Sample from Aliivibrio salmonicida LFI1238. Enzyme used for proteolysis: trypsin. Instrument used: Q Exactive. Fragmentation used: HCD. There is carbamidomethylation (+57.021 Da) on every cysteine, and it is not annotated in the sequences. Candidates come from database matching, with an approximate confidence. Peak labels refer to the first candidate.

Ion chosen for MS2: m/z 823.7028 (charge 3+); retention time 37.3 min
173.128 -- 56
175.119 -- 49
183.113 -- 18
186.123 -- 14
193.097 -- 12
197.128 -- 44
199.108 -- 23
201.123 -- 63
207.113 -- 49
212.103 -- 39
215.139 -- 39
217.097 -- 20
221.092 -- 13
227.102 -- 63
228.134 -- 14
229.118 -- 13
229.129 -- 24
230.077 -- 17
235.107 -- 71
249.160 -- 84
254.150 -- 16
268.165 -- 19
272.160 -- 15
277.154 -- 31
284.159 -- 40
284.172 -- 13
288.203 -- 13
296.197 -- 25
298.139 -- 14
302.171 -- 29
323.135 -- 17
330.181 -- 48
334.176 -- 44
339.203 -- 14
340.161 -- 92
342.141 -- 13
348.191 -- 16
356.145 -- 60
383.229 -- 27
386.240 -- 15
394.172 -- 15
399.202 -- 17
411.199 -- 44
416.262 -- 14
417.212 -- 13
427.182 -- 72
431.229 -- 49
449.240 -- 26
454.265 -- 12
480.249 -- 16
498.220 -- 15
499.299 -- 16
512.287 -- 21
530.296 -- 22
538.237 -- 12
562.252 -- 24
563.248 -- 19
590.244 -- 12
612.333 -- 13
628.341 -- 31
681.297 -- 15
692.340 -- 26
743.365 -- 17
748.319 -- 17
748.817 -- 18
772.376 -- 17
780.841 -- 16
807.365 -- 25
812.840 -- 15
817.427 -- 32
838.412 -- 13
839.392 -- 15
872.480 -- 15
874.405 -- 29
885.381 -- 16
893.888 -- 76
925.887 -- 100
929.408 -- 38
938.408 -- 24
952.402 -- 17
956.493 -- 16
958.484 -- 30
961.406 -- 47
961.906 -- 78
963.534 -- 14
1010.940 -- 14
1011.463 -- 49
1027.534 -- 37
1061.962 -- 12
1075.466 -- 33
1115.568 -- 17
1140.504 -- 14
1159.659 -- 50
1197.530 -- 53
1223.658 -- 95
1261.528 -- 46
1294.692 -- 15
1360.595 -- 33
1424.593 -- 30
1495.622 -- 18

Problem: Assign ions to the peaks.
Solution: {"175.119": "y1", "416.262": "y3", "692.340": "y5", "807.365": "y6", "938.408": "y7", "1075.466": "y8", "538.237": "y8++", "1261.528": "y10", "1424.593": "y11", "1495.622": "y12", "748.319": "y12++", "812.840": "y13++", "925.887": "y15++", "961.406": "y16++", "1010.940": "y17++", "235.107": "b2", "348.191": "b3", "449.240": "b4", "499.299": "y4-CH4SO", "628.341": "y5-CH4SO", "743.365": "y6-CH4SO", "874.405": "y7-CH4SO", "1011.463": "y8-CH4SO", "1140.504": "y9-CH4SO", "1197.530": "y10-CH4SO", "1360.595": "y11-CH4SO", "780.841": "y13-CH4SO++", "893.888": "y15-CH4SO++", "929.408": "y16-CH4SO++", "952.402": "y16-H2O++", "217.097": "b2-H2O", "330.181": "b3-H2O", "431.229": "b4-H2O", "530.296": "b5-H2O", "207.113": "a2", "254.150": "internal-TVA-H2O", "268.165": "internal-VAP", "272.160": "internal-TVA", "284.159": "internal-SIT-H2O", "298.139": "internal-APE", "302.171": "internal-SIT", "356.145": "internal-PEE", "427.182": "internal-APEE", "590.244": "internal-PEEAY", "748.817": "y12++ M+1", "961.906": "y16++ M+1"}

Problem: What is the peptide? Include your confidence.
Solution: FSITVAPEEAYGEHMDEM[Oxidation]IQR
Match probability: 90%

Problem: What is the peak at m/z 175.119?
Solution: m/z 175.119 is labelled y1, which refers to the last residue (R), charge 1+.

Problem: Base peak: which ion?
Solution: The ion y15++ gives the peak at m/z 925.887; it corresponds to the last 15 residues (PEEAYGEHMDEMIQR), charge 2+.

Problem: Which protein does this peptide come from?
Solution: Peptidyl-prolyl cis-trans isomerase (slyD, B6EPN3), residues 58 to 78.

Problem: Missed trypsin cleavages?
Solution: Missed cleavages: none.